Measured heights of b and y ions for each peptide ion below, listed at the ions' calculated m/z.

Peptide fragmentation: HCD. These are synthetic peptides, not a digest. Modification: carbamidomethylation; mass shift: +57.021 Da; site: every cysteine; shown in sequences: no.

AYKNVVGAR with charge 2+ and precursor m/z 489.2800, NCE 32
<pre>
175.119   13 [y1]
235.108   3 [b2]
303.178   18 [y3]
363.203   1 [b3]
372.230   32 [y7++]
402.246   35 [y4]
453.761   6 [y8++]
477.246   7 [b4]
501.314   31 [y5]
576.314   4 [b5]
615.357   100 [y6]
743.452   40 [y7]
906.516   2 [y8]
</pre>

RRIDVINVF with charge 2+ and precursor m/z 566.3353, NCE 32
<pre>
166.086   9 [y1]
265.155   7 [y2]
271.164   49 [b4++]
313.210   3 [b2]
320.698   9 [b5++]
377.240   11 [b6++]
379.198   2 [y3]
434.262   100 [b7++]
483.796   26 [b8++]
541.320   19 [b4]
591.350   2 [y5]
640.389   4 [b5]
753.473   4 [b6]
867.516   10 [b7]
966.584   1 [b8]
975.562   1 [y8]
</pre>

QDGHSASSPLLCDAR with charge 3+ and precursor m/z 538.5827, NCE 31
<pre>
175.119   14 [y1]
244.093   3 [b2]
246.156   48 [y2]
261.110   4 [y4++]
263.106   2 [b5++]
298.625   2 [b6++]
317.652   10 [y5++]
342.141   3 [b7++]
361.183   14 [y3]
385.657   6 [b8++]
422.721   45 [y7++]
434.183   11 [b9++]
466.237   3 [y8++]
490.725   2 [b10++]
521.214   88 [y4]
596.242   5 [b6]
634.298   100 [y5]
747.382   34 [y6]
770.306   22 [b8]
844.435   26 [y7]
980.443   13 [b10]
1018.499   4 [y9]
</pre>

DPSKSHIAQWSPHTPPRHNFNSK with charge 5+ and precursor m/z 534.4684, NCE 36
<pre>
147.113   74 [y1]
213.087   22 [b2]
234.145   27 [y2]
300.119   6 [b3]
326.656   16 [b6++]
348.188   11 [y3]
366.193   8 [y9+++]
373.683   3 [y6++]
383.198   10 [b7++]
399.876   2 [y10+++]
418.717   7 [b8++]
428.214   5 [b4]
445.554   12 [b12+++]
445.562   12 [y11+++]
477.913   22 [y12+++]
482.746   11 [b9++]
495.256   10 [y4]
500.260   22 [y8++]
506.924   3 [y13+++]
548.786   100 [y9++]
557.274   4 [b15+++]
568.950   4 [y14+++]
575.786   4 [b10++]
599.310   49 [y10++]
609.299   10 [y5]
619.302   8 [b11++]
635.315   21 [y16+++]
652.305   26 [b6]
667.839   17 [y11++]
716.366   47 [y12++]
736.357   7 [b13++]
746.358   6 [y6]
747.707   5 [y19+++]
759.882   17 [y13++]
836.426   6 [b8]
852.921   17 [y14++]
952.469   6 [y16++]
999.512   5 [y8]
1096.565   22 [y9]
1197.612   5 [y10]
</pre>

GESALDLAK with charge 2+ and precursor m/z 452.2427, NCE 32
<pre>
147.113   20 [y1]
187.071   71 [b2]
218.150   30 [y2]
274.103   9 [b3]
280.176   2 [y5++]
315.695   2 [y6++]
331.234   33 [y3]
345.140   1 [b4]
359.211   1 [y7++]
446.261   37 [y4]
458.225   5 [b5]
559.345   51 [y5]
630.382   30 [y6]
717.414   100 [y7]
</pre>

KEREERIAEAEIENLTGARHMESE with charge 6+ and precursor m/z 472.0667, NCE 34
<pre>
148.060   23 [y1]
235.092   11 [y2]
258.145   2 [b2]
381.204   6 [b9+++]
404.883   10 [b10+++]
414.720   2 [b6++]
447.897   13 [b11+++]
458.701   7 [y8++]
471.262   1 [b7++]
495.176   1 [y4]
506.780   2 [b8++]
509.225   23 [y9++]
543.289   3 [b4]
565.767   5 [y10++]
571.302   29 [b9++]
606.820   41 [b10++]
622.788   6 [y11++]
671.341   100 [b11++]
727.884   14 [b12++]
778.403   2 [b20+++]
788.336   1 [y6]
792.405   11 [b13++]
859.373   1 [y7]
916.394   3 [y8]
1017.442   4 [y9]
</pre>

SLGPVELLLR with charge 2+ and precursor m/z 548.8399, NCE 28
<pre>
175.119   7 [y1]
201.123   39 [b2]
258.145   12 [b3]
288.203   9 [y2]
322.211   1 [y5++]
355.198   2 [b4]
371.745   2 [y6++]
401.287   13 [y3]
420.271   75 [y7++]
448.782   100 [y8++]
454.266   2 [b5]
505.324   5 [y9++]
514.371   20 [y4]
583.309   1 [b6]
643.414   38 [y5]
696.393   1 [b7]
742.482   15 [y6]
809.477   1 [b8]
839.535   19 [y7]
896.556   83 [y8]
922.561   1 [b9]
1009.640   1 [y9]
</pre>

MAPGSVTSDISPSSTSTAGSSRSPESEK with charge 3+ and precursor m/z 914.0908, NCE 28
<pre>
147.113   9 [y1]
203.085   11 [b2]
357.159   3 [b4]
363.187   10 [y3]
589.283   6 [y5]
618.297   3 [y12++]
676.315   4 [y6]
712.337   4 [y14++]
755.853   6 [y15++]
799.369   4 [y16++]
846.366   4 [b9]
847.895   73 [y17++]
891.411   77 [y18++]
947.953   40 [y19++]
1005.467   24 [y20++]
1006.480   16 [y9]
1048.983   51 [y21++]
1063.501   17 [y10]
1099.506   100 [y22++]
1134.539   9 [y11]
1149.041   17 [y23++]
1192.557   10 [y24++]
1221.067   20 [y25++]
1235.586   7 [y12]
1269.594   20 [y26++]
1322.618   10 [y13]
1694.783   11 [y17]
1781.815   5 [y18]
</pre>